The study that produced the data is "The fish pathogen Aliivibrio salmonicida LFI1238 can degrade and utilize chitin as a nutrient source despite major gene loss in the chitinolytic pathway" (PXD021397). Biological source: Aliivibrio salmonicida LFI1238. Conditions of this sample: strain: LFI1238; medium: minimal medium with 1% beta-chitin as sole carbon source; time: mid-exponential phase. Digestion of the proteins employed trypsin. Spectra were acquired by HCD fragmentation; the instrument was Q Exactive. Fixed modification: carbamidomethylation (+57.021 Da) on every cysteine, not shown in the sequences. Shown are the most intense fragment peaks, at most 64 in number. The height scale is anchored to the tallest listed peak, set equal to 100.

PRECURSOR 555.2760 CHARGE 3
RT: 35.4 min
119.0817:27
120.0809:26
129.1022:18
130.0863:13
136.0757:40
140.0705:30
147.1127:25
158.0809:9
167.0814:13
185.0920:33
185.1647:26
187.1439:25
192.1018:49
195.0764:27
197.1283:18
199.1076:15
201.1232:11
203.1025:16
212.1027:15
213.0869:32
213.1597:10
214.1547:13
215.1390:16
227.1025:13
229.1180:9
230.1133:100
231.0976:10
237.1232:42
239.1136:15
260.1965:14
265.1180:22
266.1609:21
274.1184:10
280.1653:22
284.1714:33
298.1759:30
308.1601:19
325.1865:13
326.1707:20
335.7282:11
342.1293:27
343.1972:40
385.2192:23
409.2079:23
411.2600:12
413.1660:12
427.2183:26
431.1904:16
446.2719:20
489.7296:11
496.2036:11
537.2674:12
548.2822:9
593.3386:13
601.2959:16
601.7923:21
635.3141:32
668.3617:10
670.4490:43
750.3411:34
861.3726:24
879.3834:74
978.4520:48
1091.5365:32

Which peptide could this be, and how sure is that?
ETITQLVEDSYTHK (very high, 99%)

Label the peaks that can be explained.
129.1022,y1-18
130.0863,y1-17
136.0757,imm. Y
147.1127,y1
203.1025,a2
213.0869,b2-18
231.0976,b2
266.1609,y2-18
284.1714,y2
325.1865,internal-ITQ-18
326.1707,b3-18
343.1972,internal-ITQ
385.2192,y3
427.2183,b4-18
431.1904,y7-18(2+)
489.7296,y8(2+)
537.2674,y9-18(2+)
548.2822,y4
601.2959,y10-18(2+)
601.7923,y10-17(2+)
635.3141,y5
668.3617,b6-18
750.3411,y6
861.3726,y7-18
879.3834,y7
978.4520,y8
1091.5365,y9

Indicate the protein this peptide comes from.
Elongation factor G (fusA, B6ENH1), residues 481 to 494.

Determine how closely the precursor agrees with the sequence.
By calculation the m/z is 555.2773, which means an error of -2.3 ppm.

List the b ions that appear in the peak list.
b2.